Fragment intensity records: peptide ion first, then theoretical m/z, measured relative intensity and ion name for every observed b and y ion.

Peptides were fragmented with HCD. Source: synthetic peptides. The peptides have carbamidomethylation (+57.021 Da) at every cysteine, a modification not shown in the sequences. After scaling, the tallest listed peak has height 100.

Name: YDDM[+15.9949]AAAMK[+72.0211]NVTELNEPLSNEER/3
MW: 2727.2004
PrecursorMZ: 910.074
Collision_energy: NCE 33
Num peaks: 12
175.12 22 y1
279.10 8 b2
304.16 11 y2
394.12 11 b3
422.71 9 y7++
547.25 4 y4
634.28 27 y5
747.36 9 y6
844.42 100 y7
973.46 19 y8
1087.50 27 y9
1200.59 7 y10

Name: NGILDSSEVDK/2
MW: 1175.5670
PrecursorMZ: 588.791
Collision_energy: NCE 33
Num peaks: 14
147.11 4 y1
172.07 53 b2
262.14 12 y2
285.16 50 b3
361.21 12 y3
398.24 3 b4
446.72 1 y8++
577.28 6 y5
600.30 1 b6
664.31 28 y6
779.34 48 y7
892.43 100 y8
1005.51 8 y9
1062.53 5 y10

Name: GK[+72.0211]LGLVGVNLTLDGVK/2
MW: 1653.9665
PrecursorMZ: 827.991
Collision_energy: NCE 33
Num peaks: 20
147.11 6 y1
246.18 1 y2
258.14 90 b2
303.20 19 y3
371.23 23 b3
418.23 14 y4
428.25 22 b4
531.31 13 y5
541.33 9 b5
632.36 21 y6
640.40 5 b6
697.42 4 b7
745.45 11 y7
859.49 22 y8
958.56 11 y9
1015.58 100 y10
1114.65 56 y11
1227.73 11 y12
1284.75 44 y13
1397.84 20 y14

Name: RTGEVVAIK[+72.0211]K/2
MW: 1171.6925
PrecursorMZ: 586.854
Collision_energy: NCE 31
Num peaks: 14
147.11 72 y1
347.23 78 y2
365.25 6 y6++
460.31 51 y3
508.80 3 y9++
531.35 100 y4
543.29 26 b5
630.42 84 y5
729.49 89 y6
826.48 3 b8
858.53 24 y7
915.55 93 y8
1016.60 75 y9
1026.59 10 b9

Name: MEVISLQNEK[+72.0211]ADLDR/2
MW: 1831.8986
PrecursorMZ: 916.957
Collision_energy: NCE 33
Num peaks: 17
175.12 27 y1
261.09 100 b2
290.15 6 y2
360.16 55 b3
403.23 21 y3
473.24 4 b4
518.26 12 y4
560.27 4 b5
589.29 15 y5
789.41 18 y6
918.45 11 y7
1032.50 33 y8
1160.55 32 y9
1273.64 26 y10
1360.67 65 y11
1473.75 18 y12
1572.82 3 y13

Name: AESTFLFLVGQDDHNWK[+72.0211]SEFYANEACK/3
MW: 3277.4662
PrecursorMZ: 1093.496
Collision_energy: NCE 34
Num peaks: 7
147.11 44 y1
201.09 100 b2
288.12 20 b3
346.66 53 y6++
501.72 13 y8++
536.24 17 b5
649.32 15 b6

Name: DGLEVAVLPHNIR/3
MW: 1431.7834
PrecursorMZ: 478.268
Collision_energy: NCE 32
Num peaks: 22
173.06 10 b2
175.12 7 y1
286.14 19 b3
288.20 2 y2
318.68 42 y5++
375.22 18 y6++
402.25 5 y3
415.18 7 b4
424.76 4 y7++
460.28 16 y8++
509.81 6 y9++
514.25 1 b5
539.30 9 y4
574.33 4 y10++
585.29 1 b6
636.36 100 y5
684.36 1 b7
749.44 26 y6
797.44 1 b8
848.51 9 y7
919.55 12 y8
1018.62 1 y9

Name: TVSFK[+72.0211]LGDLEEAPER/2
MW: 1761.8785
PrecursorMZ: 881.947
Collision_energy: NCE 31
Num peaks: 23
175.12 41 y1
201.12 28 b2
288.16 15 b3
304.16 38 y2
401.21 45 y3
435.22 27 b4
472.25 25 y4
564.78 4 y10++
601.29 20 y5
635.34 8 b5
664.84 3 y11++
730.34 15 y6
748.42 1 b6
843.42 34 y7
920.47 3 b8
958.45 12 y8
1015.47 100 y9
1128.55 64 y10
1162.60 5 b10
1328.67 22 y11
1362.68 5 b12
1475.74 2 y12
1562.77 11 y13

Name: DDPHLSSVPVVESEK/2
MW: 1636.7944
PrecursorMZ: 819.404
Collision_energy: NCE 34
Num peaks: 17
147.11 62 y1
231.06 14 b2
276.16 33 y2
328.11 19 b3
363.19 23 y3
465.17 49 b4
492.23 30 y4
591.30 36 y5
638.31 39 b12++
655.85 31 y12++
665.29 15 b6
704.38 43 y13++
787.42 100 y7
886.49 19 y8
973.52 15 y9
1060.55 91 y10
1173.64 85 y11

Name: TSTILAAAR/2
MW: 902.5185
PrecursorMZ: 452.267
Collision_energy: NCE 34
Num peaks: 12
175.12 22 y1
189.09 12 b2
246.16 4 y2
251.16 1 y5++
290.13 4 b3
317.19 13 y3
388.23 53 y4
403.22 1 b4
501.31 100 y5
614.40 38 y6
715.45 41 y7
802.48 7 y8